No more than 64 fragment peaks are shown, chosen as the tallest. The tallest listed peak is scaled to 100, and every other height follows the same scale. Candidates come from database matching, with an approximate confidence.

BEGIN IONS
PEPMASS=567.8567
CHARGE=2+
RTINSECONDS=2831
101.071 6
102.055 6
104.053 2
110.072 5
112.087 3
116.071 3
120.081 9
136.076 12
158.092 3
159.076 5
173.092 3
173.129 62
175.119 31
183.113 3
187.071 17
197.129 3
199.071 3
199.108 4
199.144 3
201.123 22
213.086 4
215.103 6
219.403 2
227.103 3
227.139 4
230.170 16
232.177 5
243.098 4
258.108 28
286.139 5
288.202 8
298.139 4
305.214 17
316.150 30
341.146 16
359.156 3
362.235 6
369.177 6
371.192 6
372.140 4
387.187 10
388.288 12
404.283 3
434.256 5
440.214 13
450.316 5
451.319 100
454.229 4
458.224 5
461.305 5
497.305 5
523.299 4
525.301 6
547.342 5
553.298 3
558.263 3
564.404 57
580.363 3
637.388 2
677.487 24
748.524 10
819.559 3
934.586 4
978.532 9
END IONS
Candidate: TVDAALIK(tmtpro)
Confidence: confident, 99%
Chemical formula: C45[13C]7H92N10[15N]2O15
Calculated mass: 1133.6981 Da
Mass error: +0.7 ppm
Matched intensity: 64%
Bonds covered: 6 of 7
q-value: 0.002
Interpreted peaks: y1+ = 451.319, y2+ = 564.404, y3+ = 677.487, y4+ = 748.524, y5+ = 819.559, y6+ = 934.586, b2+ = 201.123, b3+ = 316.150, b4+ = 387.187, b5+ = 458.224, b2-H2O+ = 183.113, b3-H2O+ = 298.139, b4-H2O+ = 369.177, b5-H2O+ = 440.214, b6-H2O+ = 553.298, a2+ = 173.129, internal-DA-CO = 159.076, internal-DA = 187.071, internal-VD = 215.103, internal-DAA = 258.108, internal-VDA = 286.139, internal-DAAL = 371.192, intact tag = 305.214

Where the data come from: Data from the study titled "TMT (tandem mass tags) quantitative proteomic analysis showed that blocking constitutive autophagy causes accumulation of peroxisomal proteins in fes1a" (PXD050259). Taxon: Arabidopsis thaliana. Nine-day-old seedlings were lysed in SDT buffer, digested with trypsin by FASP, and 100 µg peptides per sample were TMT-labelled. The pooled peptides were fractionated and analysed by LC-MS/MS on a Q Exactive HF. The sample: material: seedlings; medium: MS solid medium. Protein digestion was performed with trypsin. The instrument was Q Exactive HF, and the fragmentation method was HCD.